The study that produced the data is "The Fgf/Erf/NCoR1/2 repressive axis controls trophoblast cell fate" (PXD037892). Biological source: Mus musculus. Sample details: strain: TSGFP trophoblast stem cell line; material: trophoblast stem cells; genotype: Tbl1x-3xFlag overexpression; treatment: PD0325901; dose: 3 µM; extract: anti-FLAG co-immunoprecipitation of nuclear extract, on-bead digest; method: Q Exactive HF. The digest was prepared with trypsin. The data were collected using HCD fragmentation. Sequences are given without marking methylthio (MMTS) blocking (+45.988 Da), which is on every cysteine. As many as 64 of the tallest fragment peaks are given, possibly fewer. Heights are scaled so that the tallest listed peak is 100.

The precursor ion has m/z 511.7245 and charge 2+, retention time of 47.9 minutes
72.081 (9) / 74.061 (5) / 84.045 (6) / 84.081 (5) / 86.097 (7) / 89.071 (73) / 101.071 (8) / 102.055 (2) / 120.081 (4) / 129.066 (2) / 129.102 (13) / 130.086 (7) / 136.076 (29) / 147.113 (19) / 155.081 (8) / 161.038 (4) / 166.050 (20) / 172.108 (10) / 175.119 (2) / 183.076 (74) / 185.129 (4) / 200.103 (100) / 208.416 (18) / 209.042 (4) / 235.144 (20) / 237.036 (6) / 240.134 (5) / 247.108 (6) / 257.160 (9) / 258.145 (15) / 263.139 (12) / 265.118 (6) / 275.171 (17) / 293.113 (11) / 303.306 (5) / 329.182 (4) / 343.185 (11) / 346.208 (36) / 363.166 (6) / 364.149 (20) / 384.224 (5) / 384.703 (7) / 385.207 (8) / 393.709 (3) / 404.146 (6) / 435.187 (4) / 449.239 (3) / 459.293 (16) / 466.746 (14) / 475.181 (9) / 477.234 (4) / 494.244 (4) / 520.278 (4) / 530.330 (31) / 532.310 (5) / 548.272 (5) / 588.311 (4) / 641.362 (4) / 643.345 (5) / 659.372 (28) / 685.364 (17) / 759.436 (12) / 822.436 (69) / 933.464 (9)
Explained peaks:
  175.12 y1
  588.31 y5
  685.36 y6
  343.19 y6^2
  393.71 y7^2
  237.04 b2
  257.16 y2-NH3
  384.70 y7-H2O^2
  209.04 a2
  72.08 immonium V
  74.06 immonium T
  84.05 immonium E-H2O
  102.06 immonium E
Sequences that fit:
  SCTPNAEVR (0.90)
Formula: C39H67N13O15S2 | Bonds covered: 4 of 8 | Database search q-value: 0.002 | Precursor neutral mass: 1021.434 Da | Order not fixed by the main ion series: S1-C2, N5-V8
Probable co-eluting peptide: AQYEALAQK [z=2] - y1 147.11, b2 200.10, y2 275.17, y3 346.21, b3 363.17, y4 459.29, y5 530.33, y6 659.37, y7 822.44